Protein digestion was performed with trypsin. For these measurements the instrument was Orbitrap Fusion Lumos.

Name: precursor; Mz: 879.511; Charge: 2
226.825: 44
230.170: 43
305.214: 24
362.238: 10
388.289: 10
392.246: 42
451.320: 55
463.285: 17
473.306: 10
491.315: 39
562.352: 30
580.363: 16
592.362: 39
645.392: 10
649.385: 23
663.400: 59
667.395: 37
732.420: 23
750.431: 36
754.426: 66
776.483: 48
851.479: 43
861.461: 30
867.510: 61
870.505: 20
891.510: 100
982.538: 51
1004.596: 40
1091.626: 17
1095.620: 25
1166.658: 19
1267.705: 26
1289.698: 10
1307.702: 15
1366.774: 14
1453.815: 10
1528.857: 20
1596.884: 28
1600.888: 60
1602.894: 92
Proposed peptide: (tmtpro)-SVTAIDISSEK(tmtpro) (confidence 0.99)
Calculated mass: 1757.0068 Da
Explained intensity: 66%
Bonds covered: 10 of 10
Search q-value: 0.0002
Peak assignments: 305.21 intact tag, 392.25 b1, 451.32 y1, 473.31 b2-H2O, 491.32 b2, 562.35 y2-H2O, 580.36 y2, 592.36 b3, 645.39 b4-H2O, 649.39 y3-H2O, 663.40 b4, 667.40 y3, 754.43 y4, 776.48 b5, 867.51 y5, 870.51 parent-H2O++, 891.51 b6, 982.54 y6, 1004.60 b7, 1091.63 b8, 1095.62 y7, 1166.66 y8, 1267.71 y9, 1289.70 b10-H2O, 1307.70 b10, 1366.77 y10